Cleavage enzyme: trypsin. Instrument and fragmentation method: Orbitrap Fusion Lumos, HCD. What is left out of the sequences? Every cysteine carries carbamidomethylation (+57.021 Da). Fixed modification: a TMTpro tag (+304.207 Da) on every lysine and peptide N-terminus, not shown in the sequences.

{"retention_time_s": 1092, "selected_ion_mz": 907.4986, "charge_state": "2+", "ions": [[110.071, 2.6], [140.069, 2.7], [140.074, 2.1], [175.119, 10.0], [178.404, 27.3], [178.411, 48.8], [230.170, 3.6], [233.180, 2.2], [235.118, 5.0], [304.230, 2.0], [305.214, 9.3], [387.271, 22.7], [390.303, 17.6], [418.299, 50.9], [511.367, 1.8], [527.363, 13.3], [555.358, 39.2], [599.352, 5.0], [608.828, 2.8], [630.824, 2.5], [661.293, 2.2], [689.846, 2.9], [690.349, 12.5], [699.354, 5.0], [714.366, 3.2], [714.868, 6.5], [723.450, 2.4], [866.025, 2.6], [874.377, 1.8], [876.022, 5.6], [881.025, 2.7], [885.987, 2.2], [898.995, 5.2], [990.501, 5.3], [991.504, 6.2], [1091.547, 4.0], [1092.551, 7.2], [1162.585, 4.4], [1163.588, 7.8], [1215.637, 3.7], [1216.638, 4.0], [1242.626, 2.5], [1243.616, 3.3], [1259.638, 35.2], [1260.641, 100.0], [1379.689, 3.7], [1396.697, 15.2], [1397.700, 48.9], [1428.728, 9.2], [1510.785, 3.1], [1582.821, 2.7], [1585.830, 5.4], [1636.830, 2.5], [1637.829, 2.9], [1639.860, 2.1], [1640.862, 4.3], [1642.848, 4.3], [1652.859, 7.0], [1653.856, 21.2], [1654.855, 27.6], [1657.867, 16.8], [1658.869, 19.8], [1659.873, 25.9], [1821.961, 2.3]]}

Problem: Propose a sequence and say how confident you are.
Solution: IHPATGGYNPDLVR - 0.99

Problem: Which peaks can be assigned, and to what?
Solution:
* 418.30 = b1
* 555.36 = b2
* 1259.64 = y12
* 387.27 = y3
* 390.30 = a1
* 1396.70 = y13
* 527.36 = a2
* 175.12 = y1
* 305.21 = intact tag
* 991.50 = y9 13C
* 990.50 = y9
* 599.35 = y5
* 1162.59 = y11
* 1091.55 = y10
* 1216.64 = b9 13C
* 1215.64 = b9
* 714.37 = b11^2
* 689.85 = y13-18^2
* 110.07 = immonium H
* 723.45 = b4

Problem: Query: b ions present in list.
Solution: b1, b2, b4, b9 and b11.

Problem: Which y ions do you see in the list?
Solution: y1, y3, y5, y9, y10, y11, y12 and y13.

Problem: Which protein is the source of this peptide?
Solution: Filamin-B (FLNB, O75369), residues 636 to 649.

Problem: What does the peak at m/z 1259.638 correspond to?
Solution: The ion y12 accounts for m/z 1259.638: the last 12 residues (PATGGYNPDLVR), charge 1+.